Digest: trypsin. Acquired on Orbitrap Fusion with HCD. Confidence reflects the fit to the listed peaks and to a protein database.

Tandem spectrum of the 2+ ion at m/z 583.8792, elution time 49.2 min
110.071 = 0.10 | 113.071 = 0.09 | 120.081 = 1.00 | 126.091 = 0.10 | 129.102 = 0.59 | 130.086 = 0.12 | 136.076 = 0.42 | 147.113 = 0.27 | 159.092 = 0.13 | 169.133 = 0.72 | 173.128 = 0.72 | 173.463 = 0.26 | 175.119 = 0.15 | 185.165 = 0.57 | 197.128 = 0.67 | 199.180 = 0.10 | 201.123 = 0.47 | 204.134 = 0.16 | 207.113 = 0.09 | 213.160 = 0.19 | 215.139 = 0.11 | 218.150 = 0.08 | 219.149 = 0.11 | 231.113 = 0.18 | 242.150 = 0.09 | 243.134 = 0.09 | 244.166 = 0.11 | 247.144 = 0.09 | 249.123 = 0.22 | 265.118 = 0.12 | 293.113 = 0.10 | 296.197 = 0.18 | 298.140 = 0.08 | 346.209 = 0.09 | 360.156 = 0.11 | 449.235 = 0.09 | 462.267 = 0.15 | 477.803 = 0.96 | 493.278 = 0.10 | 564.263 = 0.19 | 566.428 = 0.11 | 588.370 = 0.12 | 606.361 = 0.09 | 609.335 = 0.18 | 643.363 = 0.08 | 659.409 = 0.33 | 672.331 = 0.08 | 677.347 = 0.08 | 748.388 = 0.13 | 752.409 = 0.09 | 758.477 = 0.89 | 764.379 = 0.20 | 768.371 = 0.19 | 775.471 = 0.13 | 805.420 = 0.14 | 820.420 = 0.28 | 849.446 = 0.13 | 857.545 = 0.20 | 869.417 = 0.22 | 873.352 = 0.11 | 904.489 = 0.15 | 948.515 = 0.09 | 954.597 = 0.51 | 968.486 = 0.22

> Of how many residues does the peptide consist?
12 residues in total.

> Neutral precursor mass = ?
1165.744 Da = 2 × (m/z − 1.00728).

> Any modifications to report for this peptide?
No modifications to list.

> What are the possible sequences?
1. VIPVVASVALAK (prob. 0.99)

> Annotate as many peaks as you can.
147.113 = y1+ +K | 218.150 = y2+ +A | 588.370 = y6+ | 659.409 = y7+ +A | 758.477 = y8+ +V | 857.545 = y9+ +V | 954.597 = y10+ +P | 477.803 = y10++ | 213.160 = b2+ +VI | 129.102 = y1-H2O+ | 130.086 = y1-NH3+ | 201.123 = y2-NH3+ | 185.165 = a2+ | 296.197 = internal-PVV

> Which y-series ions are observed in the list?
y1, y2, y6, y7, y8, y9 and y10.